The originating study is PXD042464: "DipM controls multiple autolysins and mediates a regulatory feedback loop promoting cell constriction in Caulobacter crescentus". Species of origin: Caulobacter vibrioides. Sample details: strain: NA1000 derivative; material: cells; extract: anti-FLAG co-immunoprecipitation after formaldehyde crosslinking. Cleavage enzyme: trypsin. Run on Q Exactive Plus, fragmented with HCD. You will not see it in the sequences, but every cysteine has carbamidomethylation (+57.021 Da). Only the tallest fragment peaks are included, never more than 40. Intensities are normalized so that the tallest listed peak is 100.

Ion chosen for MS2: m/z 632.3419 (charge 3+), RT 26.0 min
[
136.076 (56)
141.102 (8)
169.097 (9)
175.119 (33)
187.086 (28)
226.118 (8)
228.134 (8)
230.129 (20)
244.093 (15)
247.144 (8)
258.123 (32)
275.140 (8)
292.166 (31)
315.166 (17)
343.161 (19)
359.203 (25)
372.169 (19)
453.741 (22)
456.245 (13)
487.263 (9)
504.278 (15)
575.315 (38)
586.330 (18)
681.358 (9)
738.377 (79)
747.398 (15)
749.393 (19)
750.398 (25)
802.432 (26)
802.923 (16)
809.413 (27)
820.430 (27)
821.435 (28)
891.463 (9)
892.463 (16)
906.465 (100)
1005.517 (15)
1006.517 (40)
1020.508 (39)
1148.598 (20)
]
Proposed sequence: YKAGDVLKNPAYAETVR
Assignment confidence: 0.99
Could also be: none
Molecular formula: C85H135N23O26 | Precursor mass error: +4.7 ppm | Share of listed intensity explained: 58% | Bonds covered: 9 of 16 | From protein: Glutathione hydrolase proenzyme (CCNA_00565, A0A0H3C5S0) | Observed mass: 1894.004 Da
Identified fragments:
[
136.076 (56) <imm Y>
141.102 (8) <int PA-CO>
169.097 (9) <int PA>
175.119 (33) <y1>
187.086 (28) <?>
226.118 (8) <?>
228.134 (8) <?>
230.129 (20) <?>
244.093 (15) <int AGD>
247.144 (8) <?>
258.123 (32) <?>
275.140 (8) <b2-NH3>
292.166 (31) <b2>
315.166 (17) <?>
343.161 (19) <int AGDV>
359.203 (25) <?>
372.169 (19) <?>
453.741 (22) <y8 2+>
456.245 (13) <?>
487.263 (9) <?>
504.278 (15) <y4>
575.315 (38) <y5>
586.330 (18) <?>
681.358 (9) <?>
738.377 (79) <y6>
747.398 (15) <b7>
749.393 (19) <?>
750.398 (25) <?>
802.432 (26) <y15 2+>
802.923 (16) <?>
809.413 (27) <y7>
820.430 (27) <?>
821.435 (28) <?>
891.463 (9) <?>
892.463 (16) <?>
906.465 (100) <y8>
1005.517 (15) <?>
1006.517 (40) <?>
1020.508 (39) <y9>
1148.598 (20) <y10>
]